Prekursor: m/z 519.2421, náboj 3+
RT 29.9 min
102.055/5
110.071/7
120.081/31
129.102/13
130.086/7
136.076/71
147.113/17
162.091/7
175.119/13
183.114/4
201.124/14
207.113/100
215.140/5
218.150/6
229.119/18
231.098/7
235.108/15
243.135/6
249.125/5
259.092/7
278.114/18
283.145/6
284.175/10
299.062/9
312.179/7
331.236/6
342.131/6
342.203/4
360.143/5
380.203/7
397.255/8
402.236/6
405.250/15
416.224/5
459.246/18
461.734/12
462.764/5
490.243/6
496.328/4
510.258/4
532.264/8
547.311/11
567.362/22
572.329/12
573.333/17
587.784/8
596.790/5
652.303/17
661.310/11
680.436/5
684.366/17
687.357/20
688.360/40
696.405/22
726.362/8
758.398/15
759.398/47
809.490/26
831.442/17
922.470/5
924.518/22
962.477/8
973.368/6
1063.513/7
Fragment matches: 102.055 is Imm-E; 110.071 is Imm-H; 120.081 is Imm-F; 129.102 is y_1-H2O; 130.086 is y_1-NH3; 147.113 is y_1; 201.124 is y_2-NH3; 207.113 is a_2; 218.150 is y_2; 235.108 is b_2; 331.236 is y_3; 342.131 is EET-H2O internal; 360.143 is EET internal; 416.224 is y_7 2+; 532.264 is y_9 2+; 547.311 is y_5; 587.784 is y_10-H2O 2+; 596.790 is y_10 2+; 652.303 is y_11-H2O 2+; 661.310 is y_11 2+; 684.366 is y_6; 831.442 is y_7; 962.477 is y_8; 1063.513 is y_9
Best candidate: SFEETMFHTDLAK
P(correct): 0.99
Calculated monoisotopic mass: 1554.7024 Da
Matched intensity: 39%
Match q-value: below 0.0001
Organism: Cellulophaga lytica
Measured neutral mass: 1554.704 Da
Residues whose order the peaks leave open: S1-F2, T9-D10

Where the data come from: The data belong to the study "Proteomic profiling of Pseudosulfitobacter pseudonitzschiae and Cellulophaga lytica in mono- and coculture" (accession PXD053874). The study's record names Cellulophaga lytica and Pseudosulfitobacter pseudonitzschiae. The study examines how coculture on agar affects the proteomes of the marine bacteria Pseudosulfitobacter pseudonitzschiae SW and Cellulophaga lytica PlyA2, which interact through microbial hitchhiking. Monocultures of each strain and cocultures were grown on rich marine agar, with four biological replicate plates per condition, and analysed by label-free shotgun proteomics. The digest was prepared with trypsin. Mass spectrometer Orbitrap Exploris 480, fragmentation HCD.